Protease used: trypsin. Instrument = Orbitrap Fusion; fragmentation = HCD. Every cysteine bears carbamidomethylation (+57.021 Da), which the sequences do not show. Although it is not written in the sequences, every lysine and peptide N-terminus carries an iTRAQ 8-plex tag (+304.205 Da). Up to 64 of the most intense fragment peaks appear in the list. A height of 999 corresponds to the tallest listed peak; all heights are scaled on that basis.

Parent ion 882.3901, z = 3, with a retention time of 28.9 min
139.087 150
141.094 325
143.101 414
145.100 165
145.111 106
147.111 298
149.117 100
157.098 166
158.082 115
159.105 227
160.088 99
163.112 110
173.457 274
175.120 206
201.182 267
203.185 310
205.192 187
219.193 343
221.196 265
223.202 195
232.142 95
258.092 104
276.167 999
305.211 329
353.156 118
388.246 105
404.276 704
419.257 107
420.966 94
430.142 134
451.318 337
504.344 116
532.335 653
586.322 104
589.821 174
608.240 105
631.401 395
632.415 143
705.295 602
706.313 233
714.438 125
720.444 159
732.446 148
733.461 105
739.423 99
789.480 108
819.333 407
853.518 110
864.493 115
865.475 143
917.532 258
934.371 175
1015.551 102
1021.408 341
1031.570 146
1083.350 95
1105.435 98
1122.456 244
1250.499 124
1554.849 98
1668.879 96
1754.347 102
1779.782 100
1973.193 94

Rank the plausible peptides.
1) VQVTGQNM[Oxidation]GCQTSDNPCGDTR (secure, 99%)

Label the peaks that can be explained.
| m/z | ion |
|---|---|
| 175.120 | y1 |
| 276.167 | y2 |
| 608.240 | y5 |
| 705.295 | y6 |
| 353.156 | y6^2 |
| 819.333 | y7 |
| 934.371 | y8 |
| 1021.408 | y9 |
| 1122.456 | y10 |
| 1250.499 | y11 |
| 404.276 | b1 |
| 532.335 | b2 |
| 631.401 | b3 |
| 732.446 | b4 |
| 789.480 | b5 |
| 917.532 | b6 |
| 1031.570 | b7 |
| 1105.435 | y10-NH3 |
| 714.438 | b4-H2O |
| 504.344 | a2 |
| 258.092 | internal PC |
| 305.211 | cleaved tag |

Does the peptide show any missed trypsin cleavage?
None present.

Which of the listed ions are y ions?
y1, y2, y5, y6, y7, y8, y9, y10 and y11.

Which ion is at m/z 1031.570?
The peak at m/z 1031.570 comes from b7, that is, the first 7 residues (VQVTGQN), charge 1+.

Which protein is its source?
Beta-sarcoglycan (A0A4X1UEQ5), residues 297 to 317 (other genes whose proteins hold it: 5).